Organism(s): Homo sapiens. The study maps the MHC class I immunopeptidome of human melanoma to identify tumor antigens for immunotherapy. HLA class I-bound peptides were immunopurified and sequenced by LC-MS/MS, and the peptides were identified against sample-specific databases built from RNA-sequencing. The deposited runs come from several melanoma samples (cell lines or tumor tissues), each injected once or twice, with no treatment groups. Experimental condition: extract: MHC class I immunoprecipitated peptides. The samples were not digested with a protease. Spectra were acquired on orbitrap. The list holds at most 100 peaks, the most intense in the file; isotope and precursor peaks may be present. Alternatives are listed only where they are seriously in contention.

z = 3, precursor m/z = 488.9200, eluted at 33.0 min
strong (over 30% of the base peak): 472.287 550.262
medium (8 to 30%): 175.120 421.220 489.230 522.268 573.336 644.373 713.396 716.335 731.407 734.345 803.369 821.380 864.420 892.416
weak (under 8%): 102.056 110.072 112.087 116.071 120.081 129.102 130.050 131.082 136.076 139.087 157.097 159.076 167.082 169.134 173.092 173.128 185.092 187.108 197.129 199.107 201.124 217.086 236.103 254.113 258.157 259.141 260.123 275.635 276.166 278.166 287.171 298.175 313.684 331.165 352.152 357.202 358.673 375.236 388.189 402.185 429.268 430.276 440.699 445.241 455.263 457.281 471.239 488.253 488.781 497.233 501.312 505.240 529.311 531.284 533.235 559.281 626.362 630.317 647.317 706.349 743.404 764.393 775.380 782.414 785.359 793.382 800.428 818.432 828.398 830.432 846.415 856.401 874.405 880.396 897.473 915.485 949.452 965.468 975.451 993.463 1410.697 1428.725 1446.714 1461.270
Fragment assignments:
y1: 175.12
y2: 276.17
y3: 375.24
y4: 472.29
y5: 573.34
y5^2: 287.17
y6: 644.37
y7: 731.41
y8: 818.43
y9: 915.49
b2: 258.16
b3: 421.22
b4: 550.26
b4^2: 275.64
b5: 647.32
b6: 734.35
b7: 821.38
b8: 892.42
b9: 993.46
b9^2: 497.23
y2-NH3: 259.14
y4-NH3: 455.26
y5-H2O^2: 278.17
y6-H2O: 626.36
y6-H2O^2: 313.68
y7-H2O: 713.40
y7-H2O^2: 357.20
y8-H2O: 800.43
y9-H2O: 897.47
b4-NH3: 533.24
b6-H2O: 716.34
b6-H2O^2: 358.67
b7-H2O: 803.37
b7-H2O^2: 402.19
b8-H2O: 874.41
b9-H2O: 975.45
a4: 522.27
a6: 706.35
a7: 793.38
a8: 864.42
a9: 965.47
int. SA-CO: 131.08
int. PS-CO: 157.10
int. SA: 159.08
int. PS-H2O: 167.08
int. PV-CO: 169.13
int. AT: 173.09
int. VT-CO: 173.13
int. PS: 185.09
int. PV: 197.13
int. TP: 199.11
int. VT: 201.12
int. SAT: 260.12
int. TPV: 298.18
imm. E: 102.06
imm. R-NH3: 112.09
imm. Y: 136.08
Peptide: RTYEPSSATPVTR (secure)
Modifications: none; Matched intensity: 80%; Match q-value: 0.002; Protein's organism: Homo sapiens; Residues whose order the peaks leave open: R1-T2